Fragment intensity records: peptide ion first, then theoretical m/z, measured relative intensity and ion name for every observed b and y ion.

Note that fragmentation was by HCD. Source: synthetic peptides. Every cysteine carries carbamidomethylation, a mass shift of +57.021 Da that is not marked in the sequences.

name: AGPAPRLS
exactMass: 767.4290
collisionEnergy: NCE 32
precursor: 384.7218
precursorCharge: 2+
mzs: [129.07, 226.12, 236.65, 320.69, 349.20, 375.24, 472.29, 543.32, 640.38, 697.40]
intensities: [6, 12, 3, 18, 2, 2, 100, 50, 18, 6]
assignment: ["b_2", "b_3", "y_4 2+", "y_6 2+", "y_7 2+", "y_3", "y_4", "y_5", "y_6", "y_7"]

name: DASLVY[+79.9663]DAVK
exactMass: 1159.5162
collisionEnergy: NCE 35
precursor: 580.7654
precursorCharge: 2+
mzs: [147.11, 187.07, 246.18, 274.10, 317.22, 387.19, 387.68, 432.25, 444.22, 675.27, 729.29, 774.34, 887.43, 974.46]
intensities: [29, 52, 12, 32, 19, 2, 7, 13, 7, 66, 3, 100, 23, 22]
assignment: ["y_1", "b_2", "y_2", "b_3", "y_3", "b_4", "y_6 2+", "y_4", "y_7 2+", "y_5", "b_6", "y_6", "y_7", "y_8"]

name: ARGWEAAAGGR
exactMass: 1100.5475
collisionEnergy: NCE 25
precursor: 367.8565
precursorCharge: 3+
mzs: [175.12, 180.60, 216.12, 228.15, 232.14, 236.13, 251.64, 285.17, 289.16, 300.65, 336.17, 360.20, 371.69, 431.24, 471.25, 502.27, 600.29, 671.33, 742.36]
intensities: [7, 7, 5, 2, 4, 2, 1, 2, 64, 5, 8, 100, 4, 63, 22, 24, 50, 47, 18]
assignment: ["y_1", "y_4 2+", "y_5 2+", "b_2", "y_2", "b_4 2+", "y_6 2+", "b_3", "y_3", "b_5 2+", "b_6 2+", "y_4", "b_7 2+", "y_5", "b_4", "y_6", "b_5", "b_6", "b_7"]

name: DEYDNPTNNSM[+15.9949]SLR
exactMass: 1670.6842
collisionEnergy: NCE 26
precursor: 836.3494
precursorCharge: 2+
mzs: [175.12, 245.08, 288.20, 375.24, 408.14, 518.25, 523.17, 575.27, 609.30, 637.21, 714.31, 723.35, 837.39, 938.44, 1035.49, 1149.53, 1264.56, 1427.62]
intensities: [9, 30, 5, 6, 10, 28, 15, 8, 9, 17, 16, 18, 15, 13, 100, 14, 14, 4]
assignment: ["y_1", "b_2", "y_2", "y_3", "b_3", "y_9 2+", "b_4", "y_10 2+", "y_5", "b_5", "y_12 2+", "y_6", "y_7", "y_8", "y_9", "y_10", "y_11", "y_12"]

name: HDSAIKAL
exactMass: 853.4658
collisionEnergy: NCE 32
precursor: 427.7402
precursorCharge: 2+
mzs: [132.10, 203.14, 253.09, 326.67, 331.23, 340.13, 362.19, 411.16, 524.25, 652.34, 723.38]
intensities: [100, 89, 37, 82, 68, 18, 53, 92, 61, 24, 11]
assignment: ["y_1", "y_2", "b_2", "b_6 2+", "y_3", "b_3", "b_7 2+", "b_4", "b_5", "b_6", "b_7"]

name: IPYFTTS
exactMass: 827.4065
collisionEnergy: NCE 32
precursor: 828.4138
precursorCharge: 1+
mzs: [207.10, 211.14, 308.15, 374.21, 455.21, 521.28, 618.28, 622.32, 715.33, 723.37]
intensities: [28, 100, 9, 77, 14, 48, 5, 22, 62, 8]
assignment: ["y_2", "b_2", "y_3", "b_3", "y_4", "b_4", "y_5", "b_5", "y_6", "b_6"]